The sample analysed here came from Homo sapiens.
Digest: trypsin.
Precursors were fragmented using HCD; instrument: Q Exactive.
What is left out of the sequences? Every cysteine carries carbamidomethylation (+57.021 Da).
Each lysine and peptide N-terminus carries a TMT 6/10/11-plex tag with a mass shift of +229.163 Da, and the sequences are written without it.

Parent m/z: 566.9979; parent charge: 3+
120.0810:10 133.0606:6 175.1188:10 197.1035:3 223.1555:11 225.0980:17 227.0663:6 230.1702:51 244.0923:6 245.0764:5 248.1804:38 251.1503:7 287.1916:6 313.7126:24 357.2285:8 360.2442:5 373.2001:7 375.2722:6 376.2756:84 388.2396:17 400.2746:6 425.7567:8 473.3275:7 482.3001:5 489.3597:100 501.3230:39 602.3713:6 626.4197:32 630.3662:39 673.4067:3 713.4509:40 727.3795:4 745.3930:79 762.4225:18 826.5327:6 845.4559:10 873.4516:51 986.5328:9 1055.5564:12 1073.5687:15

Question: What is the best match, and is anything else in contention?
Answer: GTLEDQLSHLK, confident

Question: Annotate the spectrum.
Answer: y1+ +K = 376.2756, y2+ +L = 489.3597, y3+ +H = 626.4197, y3++ = 313.7126, y4+ +S = 713.4509, y4++ = 357.2285, y5+ +L = 826.5327, b1+ +G = 287.1916, b2+ +T = 388.2396, b3+ +L = 501.3230, b4+ +E = 630.3662, b5+ +D = 745.3930, b6+ +Q = 873.4516, b7+ +L = 986.5328, b8+ +S = 1073.5687, b5-H2O+ = 727.3795, b8-H2O+ = 1055.5564, a2+ = 360.2442, a3+ = 473.3275, a4+ = 602.3713, a6+ = 845.4559, internal SH-CO = 197.1035, internal HL-CO = 223.1555, internal SH = 225.0980, internal ED-H2O = 227.0663, internal DQ = 244.0923, internal ED = 245.0764, internal HL = 251.1503, cleaved tag = 230.1702

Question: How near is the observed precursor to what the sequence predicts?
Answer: The theoretical value, m/z 566.9979, yields a relative error of +0.1 ppm.

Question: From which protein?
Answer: Alpha-actinin-4 (ACTN4, O43707), residues 681 to 691.